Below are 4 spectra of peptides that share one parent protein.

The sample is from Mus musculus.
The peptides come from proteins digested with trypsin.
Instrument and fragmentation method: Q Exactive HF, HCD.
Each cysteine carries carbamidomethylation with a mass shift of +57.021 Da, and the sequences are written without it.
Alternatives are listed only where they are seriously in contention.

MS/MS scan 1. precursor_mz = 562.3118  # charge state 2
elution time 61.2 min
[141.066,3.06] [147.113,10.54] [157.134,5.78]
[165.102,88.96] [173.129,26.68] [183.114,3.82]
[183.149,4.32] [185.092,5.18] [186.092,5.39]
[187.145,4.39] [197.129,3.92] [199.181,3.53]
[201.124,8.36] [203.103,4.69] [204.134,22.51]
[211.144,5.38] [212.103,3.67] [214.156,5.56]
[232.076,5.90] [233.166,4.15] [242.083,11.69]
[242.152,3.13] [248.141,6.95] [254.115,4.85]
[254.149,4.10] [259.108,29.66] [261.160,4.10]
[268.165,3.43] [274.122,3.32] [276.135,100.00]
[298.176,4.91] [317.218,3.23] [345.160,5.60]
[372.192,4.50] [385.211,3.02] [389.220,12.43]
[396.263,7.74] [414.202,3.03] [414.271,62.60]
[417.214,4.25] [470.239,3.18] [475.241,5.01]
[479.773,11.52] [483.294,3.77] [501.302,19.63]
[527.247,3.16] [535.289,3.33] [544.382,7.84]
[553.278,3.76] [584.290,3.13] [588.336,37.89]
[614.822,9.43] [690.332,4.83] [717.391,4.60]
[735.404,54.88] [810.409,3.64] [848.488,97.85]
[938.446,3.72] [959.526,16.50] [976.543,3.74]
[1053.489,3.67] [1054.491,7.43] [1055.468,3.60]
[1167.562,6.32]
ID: FQLFSSPLGK (99%)
Ion assignments: 276.135 b2+, 848.488 y8+, 414.271 y4+, 735.404 y7+, 588.336 y6+, 259.108 b2-NH3+, 204.134 y2+, 501.302 y5+, 959.526 y9-NH3+, 389.220 b3+, 479.773 y9-H2O++, 147.113 y1+, 396.263 y4-H2O+, 248.141 a2+, 211.144 internal PL, 185.092 internal SP, 298.176 internal SPL, 717.391 y7-H2O+, 372.192 b3-NH3+, 183.149 internal PL-CO, 233.166 internal LF-CO, 261.160 internal LF, 483.294 y5-H2O+, 976.543 y9+, 268.165 internal PLG, 317.218 y3+, 242.152 y5-H2O++, 385.211 internal SSPL

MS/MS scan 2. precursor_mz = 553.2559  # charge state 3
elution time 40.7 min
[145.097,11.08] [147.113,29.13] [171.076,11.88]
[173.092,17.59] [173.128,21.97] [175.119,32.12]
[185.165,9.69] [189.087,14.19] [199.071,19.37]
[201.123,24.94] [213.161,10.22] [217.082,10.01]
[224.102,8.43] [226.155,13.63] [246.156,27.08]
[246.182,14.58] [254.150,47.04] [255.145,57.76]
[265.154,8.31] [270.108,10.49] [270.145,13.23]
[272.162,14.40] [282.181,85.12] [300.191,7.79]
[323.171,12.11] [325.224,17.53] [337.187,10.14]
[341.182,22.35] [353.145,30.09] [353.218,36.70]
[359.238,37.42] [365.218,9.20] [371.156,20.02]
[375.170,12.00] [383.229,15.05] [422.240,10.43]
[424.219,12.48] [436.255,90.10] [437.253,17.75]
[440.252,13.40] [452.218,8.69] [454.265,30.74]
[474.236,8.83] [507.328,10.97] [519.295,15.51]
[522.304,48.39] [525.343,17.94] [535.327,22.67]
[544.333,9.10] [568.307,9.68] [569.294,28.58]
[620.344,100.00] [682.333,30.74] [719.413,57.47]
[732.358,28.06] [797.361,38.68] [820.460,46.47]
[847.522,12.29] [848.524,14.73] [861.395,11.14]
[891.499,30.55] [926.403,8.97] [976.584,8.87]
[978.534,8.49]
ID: KPVDQ(deam)YEDCYLAR (95%)
Ion assignments: 522.304 y4+, 797.361 y6+, 359.238 y3+, 175.119 y1+, 682.333 y5+, 569.294 b5+, 732.358 b6+, 246.156 y2+, 325.224 b3+, 226.155 b2+, 440.252 b4+, 861.395 b7+, 422.240 b4-H2O+, 926.403 y7+

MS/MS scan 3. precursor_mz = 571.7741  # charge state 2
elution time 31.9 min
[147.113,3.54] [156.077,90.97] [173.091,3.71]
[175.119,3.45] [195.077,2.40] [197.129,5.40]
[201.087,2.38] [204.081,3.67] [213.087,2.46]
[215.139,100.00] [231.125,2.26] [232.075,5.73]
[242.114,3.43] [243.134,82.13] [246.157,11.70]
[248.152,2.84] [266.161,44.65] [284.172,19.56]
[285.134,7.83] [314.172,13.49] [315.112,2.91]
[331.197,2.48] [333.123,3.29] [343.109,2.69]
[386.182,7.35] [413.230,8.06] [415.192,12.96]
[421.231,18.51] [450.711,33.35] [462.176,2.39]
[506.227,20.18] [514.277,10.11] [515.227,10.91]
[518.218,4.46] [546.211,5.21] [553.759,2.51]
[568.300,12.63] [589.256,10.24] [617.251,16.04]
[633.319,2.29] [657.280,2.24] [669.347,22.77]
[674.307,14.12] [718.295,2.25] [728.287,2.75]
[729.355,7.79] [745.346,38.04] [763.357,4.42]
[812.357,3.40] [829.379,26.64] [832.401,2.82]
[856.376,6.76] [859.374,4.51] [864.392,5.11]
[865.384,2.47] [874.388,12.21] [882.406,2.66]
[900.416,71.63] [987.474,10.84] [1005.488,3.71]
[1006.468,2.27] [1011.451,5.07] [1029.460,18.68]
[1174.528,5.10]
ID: LEACTFHKH (99%)
Ion assignments: 215.139 a2+, 156.077 y1+, 243.134 b2+, 900.416 y7+, 266.161 y2-H2O+, 450.711 y7++, 829.379 y6+, 669.347 y5+, 506.227 y8-H2O++, 284.172 y2+, 1029.460 y8+, 421.231 y3+, 314.172 b3+, 415.192 y6++, 568.300 y4+, 987.474 b8+, 514.277 internal TFHK, 413.230 internal FHK, 285.134 internal FH, 386.182 internal TFH, 232.075 internal AC, 546.211 internal CTFH, 1011.451 y8-H2O+, 859.374 b7+, 173.091 internal EA-CO, 204.081 internal AC-CO, 812.357 y6-NH3+, 333.123 internal ACT, 315.112 internal ACT-H2O, 882.406 y7-H2O+, 201.087 internal EA

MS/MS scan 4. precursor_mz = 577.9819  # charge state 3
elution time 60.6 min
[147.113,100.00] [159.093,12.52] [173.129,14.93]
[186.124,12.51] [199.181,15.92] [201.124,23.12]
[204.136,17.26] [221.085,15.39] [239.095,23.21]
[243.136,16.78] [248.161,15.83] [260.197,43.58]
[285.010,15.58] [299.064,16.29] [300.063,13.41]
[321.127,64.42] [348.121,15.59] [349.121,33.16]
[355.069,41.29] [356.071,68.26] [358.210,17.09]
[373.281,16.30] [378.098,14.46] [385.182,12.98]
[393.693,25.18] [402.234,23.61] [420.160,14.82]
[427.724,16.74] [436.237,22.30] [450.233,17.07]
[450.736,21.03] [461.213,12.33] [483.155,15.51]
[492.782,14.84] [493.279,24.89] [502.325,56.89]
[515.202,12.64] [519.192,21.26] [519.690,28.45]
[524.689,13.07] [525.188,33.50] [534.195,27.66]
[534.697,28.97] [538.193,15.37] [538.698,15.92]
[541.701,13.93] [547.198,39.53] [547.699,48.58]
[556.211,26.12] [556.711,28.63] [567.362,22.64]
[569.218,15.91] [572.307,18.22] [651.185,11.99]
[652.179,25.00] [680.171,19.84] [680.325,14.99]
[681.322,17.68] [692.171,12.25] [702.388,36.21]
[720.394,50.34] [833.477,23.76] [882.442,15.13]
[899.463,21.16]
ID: KNNGKEDLIW(diox)EILK (90%)
Ion assignments: 147.113 y1+, 502.325 y4+, 720.394 y5+, 260.197 y2+, 702.388 y5-H2O+, 393.693 b7++, 833.477 y6+, 899.463 b8+, 572.307 precursor-NH3+++, 450.233 b8++, 373.281 y3+, 680.325 b11++, 385.182 b7-NH3++, 159.093 imm(W)

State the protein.
Serotransferrin (Tf, Q921I1).

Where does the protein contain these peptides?
KPVDQYEDCYLAR (252-264), KNNGKEDLIWEILK (274-287), FQLFSSPLGK (301-310), LEACTFHKH (689-697).

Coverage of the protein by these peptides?
The peptides include 46 of the 697 residues of the protein (7%).